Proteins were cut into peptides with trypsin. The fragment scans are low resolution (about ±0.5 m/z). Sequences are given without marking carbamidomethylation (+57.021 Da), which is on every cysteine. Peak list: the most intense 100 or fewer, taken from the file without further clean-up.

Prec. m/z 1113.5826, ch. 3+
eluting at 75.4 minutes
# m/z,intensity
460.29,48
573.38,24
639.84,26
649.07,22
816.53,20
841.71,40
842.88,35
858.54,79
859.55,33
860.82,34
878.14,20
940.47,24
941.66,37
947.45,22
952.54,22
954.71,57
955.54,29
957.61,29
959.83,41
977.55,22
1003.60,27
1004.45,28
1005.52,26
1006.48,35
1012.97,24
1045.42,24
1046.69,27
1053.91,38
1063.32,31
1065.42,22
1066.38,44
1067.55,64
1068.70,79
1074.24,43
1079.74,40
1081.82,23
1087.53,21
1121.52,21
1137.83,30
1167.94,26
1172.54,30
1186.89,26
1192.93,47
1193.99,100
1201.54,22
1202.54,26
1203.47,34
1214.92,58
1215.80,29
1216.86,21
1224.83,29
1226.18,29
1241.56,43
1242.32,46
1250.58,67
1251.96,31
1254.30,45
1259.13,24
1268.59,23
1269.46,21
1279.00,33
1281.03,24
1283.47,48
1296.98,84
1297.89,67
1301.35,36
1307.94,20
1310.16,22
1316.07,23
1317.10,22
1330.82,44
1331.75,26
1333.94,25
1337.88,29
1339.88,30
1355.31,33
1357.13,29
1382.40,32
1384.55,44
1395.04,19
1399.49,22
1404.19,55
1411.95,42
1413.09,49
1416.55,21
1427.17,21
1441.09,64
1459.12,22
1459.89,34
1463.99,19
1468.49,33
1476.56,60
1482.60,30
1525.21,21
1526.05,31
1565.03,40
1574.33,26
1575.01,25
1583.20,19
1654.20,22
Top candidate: ALAMEPEVILFDEPTSALDPELVGEVLATIR (90%)
Mods: none
Molecular formula: C150H244N34O49S
Calculated mass: 3337.7367 Da
Error: -3.2 ppm
Order not fixed by the main ion series: A1-I9, D12-A17, P20-L22, G24-V26, A28-I30
Peaks accounted for: y4 = 460.29, y5 = 573.38, y12²⁺ = 649.07, y8 = 858.54, y8 iso1 = 859.55, b9 = 954.71, b9 iso1 = 955.54, y9 = 957.61, y20²⁺ = 1063.32, b10 = 1067.55, b11 = 1214.92, b11 iso1 = 1215.80, b23²⁺ = 1241.56, y12 = 1296.98, y12 iso1 = 1297.89, y13 = 1411.95, y14 = 1525.21, b30²⁺ = 1583.20